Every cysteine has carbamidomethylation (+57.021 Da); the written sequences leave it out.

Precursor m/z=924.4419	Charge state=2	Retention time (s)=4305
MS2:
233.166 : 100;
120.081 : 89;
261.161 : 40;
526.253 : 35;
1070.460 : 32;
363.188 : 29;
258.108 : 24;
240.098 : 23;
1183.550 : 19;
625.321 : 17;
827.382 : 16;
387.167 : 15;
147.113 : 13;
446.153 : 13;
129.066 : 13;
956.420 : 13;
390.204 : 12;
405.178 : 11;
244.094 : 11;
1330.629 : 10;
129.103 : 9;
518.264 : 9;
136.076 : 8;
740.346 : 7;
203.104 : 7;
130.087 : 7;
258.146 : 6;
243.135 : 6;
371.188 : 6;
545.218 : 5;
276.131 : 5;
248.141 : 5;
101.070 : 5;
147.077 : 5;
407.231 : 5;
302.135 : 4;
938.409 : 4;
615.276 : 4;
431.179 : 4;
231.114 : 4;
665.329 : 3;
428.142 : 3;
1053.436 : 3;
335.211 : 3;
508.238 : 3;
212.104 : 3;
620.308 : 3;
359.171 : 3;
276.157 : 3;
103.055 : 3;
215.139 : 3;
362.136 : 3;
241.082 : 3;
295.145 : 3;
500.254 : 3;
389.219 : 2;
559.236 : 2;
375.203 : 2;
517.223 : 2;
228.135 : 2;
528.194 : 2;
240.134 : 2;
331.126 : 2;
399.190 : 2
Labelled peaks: 147.113 y1 +K | 276.157 y2 +E | 363.188 y3 +S | 526.253 y4 +Y | 625.321 y5 +V | 740.346 y6 +D | 827.382 y7 +S | 956.420 y8 +E | 1070.460 y9 +N | 1183.550 y10 +I | 1330.629 y11 +F | 261.161 b2 +FI | 390.204 b3 +E | 518.264 b4 +Q | 665.329 b5 +F | 129.103 y1-H2O | 130.087 y1-NH3 | 258.146 y2-H2O | 508.238 y4-H2O | 938.409 y8-H2O | 1053.436 y9-NH3 | 500.254 b4-H2O | 233.166 a2 | 215.139 internal IE-CO | 228.135 internal IN | 240.098 internal EQ-H2O | 243.135 internal IE | 244.094 internal NE | 258.108 internal EQ | 302.135 internal SDV | 331.126 internal NES | 375.203 internal FIN | 387.167 internal EQF-H2O | 389.219 internal QFI | 405.178 internal EQF | 431.179 internal ESDV | 446.153 internal NESD | 101.070 immonium Q | 120.081 immonium F | 136.076 immonium Y
Leading candidate: FIEQFINESDVYSEK [very strong, 99%]
Mods: none
Molecular formula: C84H122N18O29
Bond coverage: 13 of 14
Protein: Arginine deiminase (arcA, A0AA87TEY8)
Location: 85-99
Residues whose order the peaks leave open: F1-I2

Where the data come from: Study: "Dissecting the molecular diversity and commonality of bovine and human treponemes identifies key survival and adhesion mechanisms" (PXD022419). Sample conditions: organism: Treponema sp. T19; material: cell pellet. Protease used: trypsin. Acquisition instrument: Q Exactive.